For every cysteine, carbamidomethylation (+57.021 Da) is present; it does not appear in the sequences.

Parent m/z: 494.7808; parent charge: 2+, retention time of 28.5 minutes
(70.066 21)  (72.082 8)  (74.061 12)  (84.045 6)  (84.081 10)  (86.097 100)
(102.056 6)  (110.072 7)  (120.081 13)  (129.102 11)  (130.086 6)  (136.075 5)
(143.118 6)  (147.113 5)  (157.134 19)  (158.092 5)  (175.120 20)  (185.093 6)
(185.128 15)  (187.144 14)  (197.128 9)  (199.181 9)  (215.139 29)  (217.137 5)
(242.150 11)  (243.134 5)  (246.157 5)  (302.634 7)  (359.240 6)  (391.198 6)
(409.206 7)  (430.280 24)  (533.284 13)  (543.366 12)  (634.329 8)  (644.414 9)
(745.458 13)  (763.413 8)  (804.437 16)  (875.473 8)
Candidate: IAGLTPNFR
Match probability: 0.99
PTMs: none
Chemical formula: C45H73N13O12
Mass error: -3.2 ppm
Share of listed intensity explained: 62%
Cleavages seen: 6 of 8
Protein match: GMP synthase (glutamine-hydrolyzing) (EmuJ_001198000, A0A068XUU5)
Precursor neutral mass: 987.547 Da
Residues the ladder does not order: P6-F8
Explained peaks:
| m/z | ion |
|---|---|
| 70.066 | immonium P |
| 74.061 | immonium T |
| 86.097 | immonium L/I |
| 120.081 | immonium F |
| 157.134 | a2 |
| 158.092 | y1-NH3 |
| 175.120 | y1 |
| 185.128 | b2 |
| 187.144 | internal LT-CO |
| 197.128 | internal LT-H2O |
| 215.139 | internal LT |
| 242.150 | b3 |
| 533.284 | y4 |
| 634.329 | y5 |
| 804.437 | y7 |
| 875.473 | y8 |
Apparently also in the isolation window: ELTTLALAR (2+, m/z 494.30): b2 243.134, y2 246.157, y3 359.240, y4 430.280, y6 644.414, y7 745.458

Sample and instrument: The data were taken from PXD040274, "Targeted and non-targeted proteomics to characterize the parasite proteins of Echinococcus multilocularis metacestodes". Organism: Echinococcus multilocularis. Recorded for this sample: material: metacestode vesicle tissue; method: nanoLC C18, Q Exactive, data-dependent label-free. Protease: trypsin. The technique used to fragment the peptides was HCD.